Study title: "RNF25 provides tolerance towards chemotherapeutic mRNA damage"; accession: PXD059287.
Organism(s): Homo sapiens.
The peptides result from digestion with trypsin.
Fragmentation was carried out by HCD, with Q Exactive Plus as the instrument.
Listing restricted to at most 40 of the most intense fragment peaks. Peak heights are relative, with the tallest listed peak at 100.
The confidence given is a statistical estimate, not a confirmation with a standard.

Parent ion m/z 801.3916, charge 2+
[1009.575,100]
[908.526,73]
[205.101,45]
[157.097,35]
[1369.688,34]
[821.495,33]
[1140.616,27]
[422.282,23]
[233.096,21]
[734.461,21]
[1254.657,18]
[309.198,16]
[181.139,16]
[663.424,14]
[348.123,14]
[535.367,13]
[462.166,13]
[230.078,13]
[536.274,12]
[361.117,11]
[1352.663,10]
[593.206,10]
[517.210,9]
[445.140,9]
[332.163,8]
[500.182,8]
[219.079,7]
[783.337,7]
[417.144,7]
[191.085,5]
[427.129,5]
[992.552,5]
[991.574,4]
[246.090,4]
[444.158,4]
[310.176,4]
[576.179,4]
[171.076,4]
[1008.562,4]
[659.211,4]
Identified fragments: [(181.139, "y1 +R(+6)"), (309.198, "y2 +Q"), (422.282, "y3 +I"), (535.367, "y4 +I"), (663.424, "y5 +Q"), (734.461, "y6 +A"), (821.495, "y7 +S"), (908.526, "y8 +S"), (1009.575, "y9 +T"), (1140.616, "y10 +M"), (1254.657, "y11 +N"), (1369.688, "y12 +D"), (233.096, "b2 +TM"), (348.123, "b3 +D"), (462.166, "b4 +N"), (593.206, "b5 +M"), (992.552, "y9-NH3"), (1352.663, "y12-NH3"), (444.158, "b4-H2O"), (445.140, "b4-NH3"), (576.179, "b5-NH3"), (205.101, "a2"), (230.078, "internal DN"), (246.090, "internal NM"), (361.117, "internal MDN")]
Peptide: TMDNMTSSAQIIQR(+6), 99%
Theoretical neutral mass: 1600.7645 Da; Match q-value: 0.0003; Organism: Homo sapiens; Order not shown by the fragments: T1-M2